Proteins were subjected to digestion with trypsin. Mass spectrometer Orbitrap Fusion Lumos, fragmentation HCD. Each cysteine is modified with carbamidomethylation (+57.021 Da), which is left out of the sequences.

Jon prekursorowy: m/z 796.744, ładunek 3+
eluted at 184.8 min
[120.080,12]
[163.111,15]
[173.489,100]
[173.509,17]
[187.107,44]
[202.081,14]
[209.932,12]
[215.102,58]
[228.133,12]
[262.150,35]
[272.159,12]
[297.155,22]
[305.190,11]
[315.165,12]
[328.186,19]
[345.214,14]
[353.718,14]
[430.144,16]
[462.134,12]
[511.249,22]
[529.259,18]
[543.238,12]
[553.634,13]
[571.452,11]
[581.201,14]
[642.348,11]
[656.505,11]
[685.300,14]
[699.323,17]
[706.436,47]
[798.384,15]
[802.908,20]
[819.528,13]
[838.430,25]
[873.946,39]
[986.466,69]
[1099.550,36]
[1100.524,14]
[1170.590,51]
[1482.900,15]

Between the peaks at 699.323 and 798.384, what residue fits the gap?
A gap of 99.061 fits valine (V), residue mass 99.068.

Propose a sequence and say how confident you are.
DVLNSIAAFSSIAISTVNHADSR
Certainty: 0.99

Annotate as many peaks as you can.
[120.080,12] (imm. F)
[163.111,15] (none)
[173.489,100] (none)
[173.509,17] (none)
[187.107,44] (a2)
[202.081,14] (internal NS)
[209.932,12] (none)
[215.102,58] (b2)
[228.133,12] (internal LN)
[262.150,35] (y2)
[272.159,12] (internal SIA)
[297.155,22] (internal LNS-H2O)
[305.190,11] (none)
[315.165,12] (internal LNS)
[328.186,19] (b3)
[345.214,14] (none)
[353.718,14] (none)
[430.144,16] (none)
[462.134,12] (none)
[511.249,22] (b5-H2O)
[529.259,18] (b5)
[543.238,12] (none)
[553.634,13] (none)
[571.452,11] (none)
[581.201,14] (none)
[642.348,11] (b6)
[656.505,11] (none)
[685.300,14] (none)
[699.323,17] (y6)
[706.436,47] (none)
[798.384,15] (y7)
[802.908,20] (y15++)
[819.528,13] (none)
[838.430,25] (y16++)
[873.946,39] (y17++)
[986.466,69] (y9)
[1099.550,36] (y10)
[1100.524,14] (none)
[1170.590,51] (y11)
[1482.900,15] (none)

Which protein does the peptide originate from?
Dedicator of cytokinesis protein 10 (Dock10, Q8BZN6), residues 1265 to 1287.

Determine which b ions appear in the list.
b2, b3, b5 and b6.